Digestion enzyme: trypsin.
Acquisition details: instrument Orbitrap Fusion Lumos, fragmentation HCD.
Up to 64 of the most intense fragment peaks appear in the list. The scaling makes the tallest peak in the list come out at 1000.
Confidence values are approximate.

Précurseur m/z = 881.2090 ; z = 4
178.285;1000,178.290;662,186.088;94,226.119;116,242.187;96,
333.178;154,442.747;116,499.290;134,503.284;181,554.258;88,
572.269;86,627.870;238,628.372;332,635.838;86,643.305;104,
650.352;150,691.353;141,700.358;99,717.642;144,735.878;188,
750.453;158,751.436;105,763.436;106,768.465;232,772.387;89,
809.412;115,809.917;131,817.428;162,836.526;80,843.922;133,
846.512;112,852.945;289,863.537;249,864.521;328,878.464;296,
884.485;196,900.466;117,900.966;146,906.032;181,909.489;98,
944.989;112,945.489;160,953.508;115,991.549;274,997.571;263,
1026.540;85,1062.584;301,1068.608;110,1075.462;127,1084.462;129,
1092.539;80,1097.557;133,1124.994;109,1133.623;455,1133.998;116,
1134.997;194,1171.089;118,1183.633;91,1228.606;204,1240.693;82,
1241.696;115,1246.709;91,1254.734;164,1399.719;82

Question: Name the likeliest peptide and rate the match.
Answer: KGTEIVANAIADSEAFSIAGGGDTLAAIDLFGIADK
Probability correct: 99%

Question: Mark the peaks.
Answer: 333.178 = y3 +ADK, 503.284 = y5 +GI, 650.352 = y6 +F, 763.436 = y7 +L, 878.464 = y8 +D, 991.549 = y9 +I, 1062.584 = y10 +A, 1133.623 = y11 +A, 1246.709 = y12 +L, 817.428 = y17^2, 852.945 = y18^2 +A, 909.489 = y19^2 +I, 1026.540 = y21^2 +FS, 628.372 = b6, 884.485 = b9 +ANA, 442.747 = b9^2, 997.571 = b10 +I, 499.290 = b10^2, 1068.608 = b11 +A, 1183.633 = b12 +D, 635.838 = b13^2 +S, 1399.719 = b14 +E, 700.358 = b14^2, 735.878 = b15^2 +A, 809.412 = b16^2 +F, 944.989 = b19^2 +SIA, 691.353 = b14-H2O^2, 843.922 = b17-H2O^2, 900.466 = b18-H2O^2, 900.966 = b18-NH3^2, 186.088 = AN internal, 809.917 = b16^2+i, 945.489 = b19^2+i

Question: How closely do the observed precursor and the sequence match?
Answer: Compared with the calculated m/z (881.2057), the error amounts to +3.7 ppm.

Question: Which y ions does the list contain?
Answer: y3, y5, y6, y7, y8, y9, y10, y11, y12, y17, y18, y19 and y21.

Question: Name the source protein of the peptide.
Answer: Phosphoglycerate kinase (pgk, Q8XD03), residues 320 to 355.

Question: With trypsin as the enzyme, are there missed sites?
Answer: Cleavage did not occur after K1; the total is 1.